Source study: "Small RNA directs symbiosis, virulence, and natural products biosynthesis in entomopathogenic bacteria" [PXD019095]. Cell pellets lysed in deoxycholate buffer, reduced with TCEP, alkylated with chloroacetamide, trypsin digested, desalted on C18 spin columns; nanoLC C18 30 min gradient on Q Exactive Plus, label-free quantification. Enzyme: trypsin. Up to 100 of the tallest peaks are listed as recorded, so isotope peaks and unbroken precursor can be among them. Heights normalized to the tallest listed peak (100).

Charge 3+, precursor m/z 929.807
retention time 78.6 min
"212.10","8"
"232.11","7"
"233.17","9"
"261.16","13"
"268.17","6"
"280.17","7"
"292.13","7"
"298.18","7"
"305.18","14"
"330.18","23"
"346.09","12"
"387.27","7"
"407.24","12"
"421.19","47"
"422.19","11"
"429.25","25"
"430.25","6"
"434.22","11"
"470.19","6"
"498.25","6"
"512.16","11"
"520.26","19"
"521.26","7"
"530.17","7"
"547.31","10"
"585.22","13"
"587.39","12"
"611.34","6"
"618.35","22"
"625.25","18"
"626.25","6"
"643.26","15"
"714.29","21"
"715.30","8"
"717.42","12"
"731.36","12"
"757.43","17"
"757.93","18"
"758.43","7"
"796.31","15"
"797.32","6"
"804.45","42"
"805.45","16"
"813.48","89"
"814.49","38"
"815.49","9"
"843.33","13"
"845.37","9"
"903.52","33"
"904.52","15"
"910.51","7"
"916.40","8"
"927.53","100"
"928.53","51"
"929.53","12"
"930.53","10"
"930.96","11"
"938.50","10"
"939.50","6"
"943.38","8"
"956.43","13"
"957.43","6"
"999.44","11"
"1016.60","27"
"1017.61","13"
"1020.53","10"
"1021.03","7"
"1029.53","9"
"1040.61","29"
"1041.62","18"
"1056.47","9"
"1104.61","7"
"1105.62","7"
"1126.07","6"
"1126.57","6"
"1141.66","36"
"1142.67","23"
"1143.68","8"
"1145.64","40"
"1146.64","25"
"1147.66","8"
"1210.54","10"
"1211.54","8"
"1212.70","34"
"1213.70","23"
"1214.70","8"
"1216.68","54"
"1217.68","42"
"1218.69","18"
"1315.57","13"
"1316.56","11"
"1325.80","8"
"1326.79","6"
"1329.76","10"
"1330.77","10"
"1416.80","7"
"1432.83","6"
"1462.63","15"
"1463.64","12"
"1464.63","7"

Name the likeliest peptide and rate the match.
LFC(+57.02)VPNPGAEDDFLATINPESLVIR (99%)

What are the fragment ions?
387.27,y3
587.39,y5
813.48,y7
407.24,y7++
927.53,y8
1040.61,y9
1141.66,y10
1212.70,y11
261.16,b2
421.19,b3
520.26,b4
731.36,b6
1315.57,b12
1462.63,b13
910.51,y8-NH3
1126.07,y21-NH3++
233.17,a2
212.10,int. PN
470.19,int. PGAED
585.22,int. PGAEDD
422.19,b3 iso1
521.26,b4 iso1
814.49,y7 iso1
815.49,y7 iso2
928.53,y8 iso1
929.53,y8 iso2
930.53,y8 iso3
1041.62,y9 iso1
1126.57,y21-NH3++ iso1
1142.67,y10 iso1
1143.68,y10 iso2
1213.70,y11 iso1
1214.70,y11 iso2
1316.56,b12 iso1
1463.64,b13 iso1
1464.63,b13 iso2
Probably mixed in: DDDPSLAELVSVALETGK (2+, m/z 929.97): y3 305.18, b3 346.09, y4 434.22, b5 530.17, y5 547.31, y6 618.35, b6 643.26, b7 714.29, y7 717.42, y8 804.45, b8 843.33, y9 903.52, b9 956.43, y10 1016.60, y11 1145.64, y12 1216.68, y13 1329.76, y14 1416.80